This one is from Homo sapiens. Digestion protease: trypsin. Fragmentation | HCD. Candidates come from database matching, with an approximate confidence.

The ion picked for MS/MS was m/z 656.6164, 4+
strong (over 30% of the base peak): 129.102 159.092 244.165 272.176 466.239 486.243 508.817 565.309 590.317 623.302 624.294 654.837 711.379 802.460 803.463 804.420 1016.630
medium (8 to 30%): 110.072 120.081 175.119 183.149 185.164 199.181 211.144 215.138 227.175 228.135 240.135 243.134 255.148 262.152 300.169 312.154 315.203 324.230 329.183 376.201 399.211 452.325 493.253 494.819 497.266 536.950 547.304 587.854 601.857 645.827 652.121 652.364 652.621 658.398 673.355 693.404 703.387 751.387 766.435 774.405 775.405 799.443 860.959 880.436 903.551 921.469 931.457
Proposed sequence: LNTHVKPLIWIESVIEKHSHSR (prob. 99%)
Mods: none | Calculated monoisotopic mass: 2622.4394 Da | Precursor mass error: -1.1 ppm | Explained intensity: 73% | Cleavages seen: 19 of 21 | Protein's organism: Homo sapiens | Neutral mass: 2622.436 Da | Order not shown by the fragments: L1-N2, P7-L8
Ions assigned:
immonium H 110.072
immonium W 159.092
y(1) 175.119
internal PL-28 183.149
internal LI-28 199.181
internal PL 211.144
internal IE-28 215.138
internal LI 227.175
b(2) 228.135
internal IE 243.134
y(2) 262.152
internal IW-28 272.176
internal IW 300.169
y(5)(2+) 312.154
internal PLI 324.230
b(3) 329.183
y(6)(2+) 376.201
y(3) 399.211
internal KPLI 452.325
b(4) 466.239
y(4) 486.243
y(8)(2+) 497.266
b(9)(2+) 508.817
b(5)-18 547.304
b(5) 565.309
y(10)(2+) 590.317
b(10)(2+) 601.857
y(5) 623.302
y(11)-18(2+) 645.827
precursor-18(4+) 652.121
precursor-17(4+) 652.364
y(11)(2+) 654.837
b(11)(2+) 658.398
b(6) 693.404
y(12)(2+) 711.379
b(13)(2+) 766.435
y(20)(3+) 799.443
y(13)(2+) 804.420
y(14)(2+) 860.959
y(7) 880.436
b(8) 903.551
b(9) 1016.630